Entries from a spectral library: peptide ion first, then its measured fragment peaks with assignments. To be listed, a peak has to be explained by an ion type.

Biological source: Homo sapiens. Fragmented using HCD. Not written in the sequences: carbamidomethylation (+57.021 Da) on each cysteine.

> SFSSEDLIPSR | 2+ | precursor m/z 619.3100
120.081 258 immonium F
175.118 227 y1
189.086 54 int. SE-CO
207.113 783 a2
217.079 55 int. SE
235.107 390 b2
342.174 119 y3-NH3
359.204 999 y3
472.287 325 y4
585.368 146 y5
700.399 334 y6
829.445 129 y7
916.464 260 y8
1003.509 604 y9
Confidence in the match: very high

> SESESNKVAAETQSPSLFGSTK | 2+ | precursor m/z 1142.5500
129.102 317 y1-H2O
147.113 126 y1
217.081 129 b2
304.111 157 b3
392.213 583 y4
539.279 567 y5
836.447 999 y8
843.378 318 b8-H2O
861.389 780 b8
923.475 580 y9
1034.516 210 y20(2+)
1133.538 223 prec-H2O(2+)
1152.575 517 y11
1281.625 219 y12
1352.681 325 y13
1423.706 778 y14
Confidence in the match: very high

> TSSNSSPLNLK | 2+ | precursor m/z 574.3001
129.102 72 y1-H2O
130.086 34 y1-NH3
147.076 26 int. SS-CO
147.113 133 y1
157.060 90 int. SS-H2O
161.092 643 a2
171.077 222 b2-H2O
175.071 31 int. SS
189.087 506 b2
202.082 248 int. SN
258.108 174 b3-H2O
260.197 157 y2
271.103 87 int. SSN-H2O
289.113 118 int. SSN
292.690 28 y5(2+)
325.187 188 int. PLN
357.212 80 y3-NH3
372.151 36 b4-H2O
374.239 208 y3
376.145 29 int. SSNS
390.160 36 b4
427.738 41 y8-H2O(2+)
438.269 77 int. PLNL
471.253 177 y9-H2O(2+)
487.322 32 y4
546.212 29 b6-H2O
567.353 74 y5-NH3
584.377 999 y5
653.396 26 y6-H2O
671.409 584 y6
740.430 30 y7-H2O
758.439 724 y7
855.458 121 y8-NH3
872.484 358 y8
941.510 26 y9-H2O
942.491 205 y9-NH3
959.514 839 y9
1046.536 104 y10
Confidence in the match: very high

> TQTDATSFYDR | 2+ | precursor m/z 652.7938
136.076 65 immonium Y
175.120 257 y1
202.119 53 a2
212.104 76 b2-H2O
213.087 62 b2-NH3
230.114 614 b2
290.148 28 y2
331.162 53 b3
428.177 27 b4-H2O
446.188 19 b4
453.209 84 y3
499.218 22 b5-H2O
593.262 73 y10-H2O(2+)
600.279 126 y4
643.789 73 prec-H2O(2+)
644.282 83 prec-NH3(2+)
687.312 251 y5
788.358 367 y6
859.398 383 y7
974.426 318 y8
1057.457 59 y9-H2O
1075.473 999 y9
Confidence in the match: very high

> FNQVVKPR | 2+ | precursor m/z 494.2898
120.081 578 immonium F
175.119 79 y1
200.139 42 int. QV-CO
228.134 35 int. QV
228.169 18 int. VK
234.123 64 a2
243.108 114 int. NQ
245.091 138 b2-NH3
255.145 45 y2-NH3
262.118 366 b2
272.171 471 y2
342.177 55 int. NQV
355.223 235 y6-NH3(2+)
362.181 27 a3
363.734 139 y6(2+)
372.166 17 b3-H2O
373.150 85 b3-NH3
390.176 350 b3
400.266 364 y3
412.242 91 y7-NH3(2+)
420.755 312 y7(2+)
461.249 37 a4
472.218 43 b4-NH3
482.309 19 y4-NH3
485.283 22 prec-H2O(2+)
485.777 236 prec-NH3(2+)
489.245 137 b4
499.334 999 y4
571.287 26 b5-NH3
581.378 18 y5-NH3
588.312 31 b5
598.402 790 y5
709.434 126 y6-NH3
726.460 619 y6
823.478 52 y7-NH3
840.504 100 y7
Confidence in the match: very high